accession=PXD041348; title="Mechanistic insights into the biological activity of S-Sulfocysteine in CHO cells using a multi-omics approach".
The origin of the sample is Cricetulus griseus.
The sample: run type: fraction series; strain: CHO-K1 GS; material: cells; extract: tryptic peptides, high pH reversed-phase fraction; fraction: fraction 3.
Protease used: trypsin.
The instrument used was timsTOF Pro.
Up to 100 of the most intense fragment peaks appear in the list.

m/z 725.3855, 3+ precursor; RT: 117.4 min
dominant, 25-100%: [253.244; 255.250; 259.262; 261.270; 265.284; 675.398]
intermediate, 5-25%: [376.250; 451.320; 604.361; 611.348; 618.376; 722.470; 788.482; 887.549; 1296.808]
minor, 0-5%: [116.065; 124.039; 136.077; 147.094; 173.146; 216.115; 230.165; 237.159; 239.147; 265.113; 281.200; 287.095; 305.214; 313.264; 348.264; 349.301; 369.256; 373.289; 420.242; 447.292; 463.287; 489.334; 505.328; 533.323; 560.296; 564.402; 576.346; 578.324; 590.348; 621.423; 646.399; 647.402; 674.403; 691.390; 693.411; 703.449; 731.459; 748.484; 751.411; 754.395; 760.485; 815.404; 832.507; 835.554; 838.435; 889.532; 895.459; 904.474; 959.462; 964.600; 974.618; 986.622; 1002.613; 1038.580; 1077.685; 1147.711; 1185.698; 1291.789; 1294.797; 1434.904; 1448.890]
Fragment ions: 451.320 y1+, 611.348 y2+, 815.404 y4+, 959.462 y6+, 420.242 b1+, 533.323 b2+, 604.361 b3+, 675.398 b4+, 788.482 b5+, 887.549 b6+, 986.622 b7+, 751.411 y4-CH4SO+, 838.435 y5-CH4SO+, 895.459 y6-CH4SO+, 505.328 a2+, 647.402 a4+, 760.485 a5+, 305.214 intact tag
Best candidate: [TMTpro]-DIAALVVDNGSGM[Oxidation]C[Carbamidomethyl]K[TMTpro]
Confidence: 90%
PTMs: a TMTpro tag on the N-terminus, oxidation on M13, carbamidomethylation on C14 and a TMTpro tag on K15
Formula: C79[13C]14H158N20[15N]4O30S2
Mass error: -1.0 ppm
Explained intensity: 15%
Cleavages seen: 11 of 14
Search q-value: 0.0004
Neutral mass: 2173.135 Da
Cleavage: one end was not made by the enzyme
Order taken from the database: D8-N9, G10-S11, G12-M13